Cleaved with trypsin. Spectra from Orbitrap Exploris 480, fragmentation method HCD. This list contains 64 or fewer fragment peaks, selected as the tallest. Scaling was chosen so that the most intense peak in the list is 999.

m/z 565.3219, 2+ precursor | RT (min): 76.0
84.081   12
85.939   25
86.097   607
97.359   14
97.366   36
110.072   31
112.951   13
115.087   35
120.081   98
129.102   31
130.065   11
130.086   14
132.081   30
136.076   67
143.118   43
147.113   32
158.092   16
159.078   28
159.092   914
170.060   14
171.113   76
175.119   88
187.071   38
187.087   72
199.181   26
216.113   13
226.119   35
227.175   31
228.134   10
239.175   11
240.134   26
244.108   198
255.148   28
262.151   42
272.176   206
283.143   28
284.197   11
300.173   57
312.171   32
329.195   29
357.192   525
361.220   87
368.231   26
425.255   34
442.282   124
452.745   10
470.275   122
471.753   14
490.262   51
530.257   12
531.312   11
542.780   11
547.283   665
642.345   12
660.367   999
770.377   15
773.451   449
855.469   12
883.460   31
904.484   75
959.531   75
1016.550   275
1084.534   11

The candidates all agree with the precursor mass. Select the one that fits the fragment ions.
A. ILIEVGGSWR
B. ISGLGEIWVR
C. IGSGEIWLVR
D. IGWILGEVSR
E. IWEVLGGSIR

(D)

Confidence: firm
Fragment annotation: 86.097 = immonium L/I, 143.118 = a2, 158.092 = y1-NH3, 159.078 = int GE-CO, 159.092 = immonium W, 171.113 = b2, 175.119 = y1, 187.071 = int GE, 199.181 = int IL-CO, 216.113 = int GW-CO, 227.175 = int IL, 244.108 = int GW, 262.151 = y2, 272.176 = int WI-CO, 284.197 = int ILG, 300.173 = int WI, 329.195 = a3, 357.192 = b3, 361.220 = y3, 442.282 = a4, 470.275 = b4, 471.753 = y8-NH3^2, 490.262 = y4, 530.257 = y5-NH3, 547.283 = y5, 660.367 = y6, 773.451 = y7, 959.531 = y8, 1016.550 = y9